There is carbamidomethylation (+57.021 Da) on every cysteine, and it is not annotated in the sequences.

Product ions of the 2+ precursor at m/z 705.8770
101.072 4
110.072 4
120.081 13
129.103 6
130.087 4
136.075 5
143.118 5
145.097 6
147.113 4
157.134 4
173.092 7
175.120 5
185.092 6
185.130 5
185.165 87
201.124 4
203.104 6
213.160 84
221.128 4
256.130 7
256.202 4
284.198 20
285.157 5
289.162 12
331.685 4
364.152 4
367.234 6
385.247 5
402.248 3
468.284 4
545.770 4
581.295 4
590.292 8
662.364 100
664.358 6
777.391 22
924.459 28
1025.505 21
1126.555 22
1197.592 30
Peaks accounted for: 175.120 [y1 +R]; 289.162 [y3 +GG]; 402.248 [y4 +L]; 662.364 [y6 +PY]; 331.685 [y6++]; 777.391 [y7 +D]; 924.459 [y8 +F]; 1025.505 [y9 +T]; 1126.555 [y10 +T]; 1197.592 [y11 +A]; 213.160 [b2 +VL]; 284.198 [b3 +A]; 385.247 [b4 +T]; 590.292 [y11-H2O++]; 367.234 [b4-H2O]; 468.284 [b5-H2O]; 185.165 [a2]; 256.202 [a3]; 145.097 [int. AT-CO]; 157.134 [int. LA-CO]; 173.092 [int. AT]; 185.092 [int. TT-H2O]; 185.130 [int. LA]; 203.104 [int. TT]; 364.152 [int. TFD]; 120.081 [imm(F)]; 136.075 [imm(Y)]
Best hit: VLATTFDPYLGGR picked at isotope +1 0.90
Calculated monoisotopic mass: 1408.7351 Da
Bonds covered: 9 of 12
Precursor neutral mass: 1409.739 Da (M+1 peak)
Residues whose order the peaks leave open: V1-L2, P8-Y9

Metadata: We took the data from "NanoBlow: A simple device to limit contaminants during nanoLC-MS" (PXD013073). The sample was prepared from Mus musculus. Sample conditions: material: brain tryptic digest; dose: 100 ng peptide injected. Proteolysis: trypsin. Acquisition details: instrument Q Exactive, fragmentation HCD.